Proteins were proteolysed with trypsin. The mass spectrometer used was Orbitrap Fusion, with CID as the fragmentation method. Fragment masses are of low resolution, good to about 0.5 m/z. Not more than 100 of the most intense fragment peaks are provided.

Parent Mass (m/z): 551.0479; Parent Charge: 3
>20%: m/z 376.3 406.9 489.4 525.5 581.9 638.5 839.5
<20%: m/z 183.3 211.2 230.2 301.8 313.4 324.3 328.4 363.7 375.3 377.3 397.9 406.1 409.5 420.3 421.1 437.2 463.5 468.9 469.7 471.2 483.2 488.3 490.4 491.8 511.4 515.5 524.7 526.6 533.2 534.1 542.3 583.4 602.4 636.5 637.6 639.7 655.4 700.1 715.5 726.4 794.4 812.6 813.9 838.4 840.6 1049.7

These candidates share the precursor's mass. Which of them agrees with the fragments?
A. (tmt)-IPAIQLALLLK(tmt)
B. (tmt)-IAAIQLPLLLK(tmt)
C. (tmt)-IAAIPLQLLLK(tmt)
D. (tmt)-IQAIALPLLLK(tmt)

Answer: D

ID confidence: secure
Assigned peaks:
| m/z | ion |
|---|---|
| 376.3 | y1 |
| 489.4 | y2 |
| 602.4 | y3 |
| 715.5 | y4 |
| 812.6 | y5 |
| 406.9 | y5++ |
| 463.5 | y6++ |
| 471.2 | b2 |
| 542.3 | b3 |
| 655.4 | b4 |
| 726.4 | b5 |
| 363.7 | b5++ |
| 839.5 | b6 |
| 420.3 | b6++ |
| 468.9 | b7++ |
| 1049.7 | b8 |
| 525.5 | b8++ |
| 581.9 | b9++ |
| 638.5 | b10++ |
| 397.9 | y5-H2O++ |
| 377.3 | y1 isotope |
| 490.4 | y2 isotope |
| 840.6 | b6 isotope |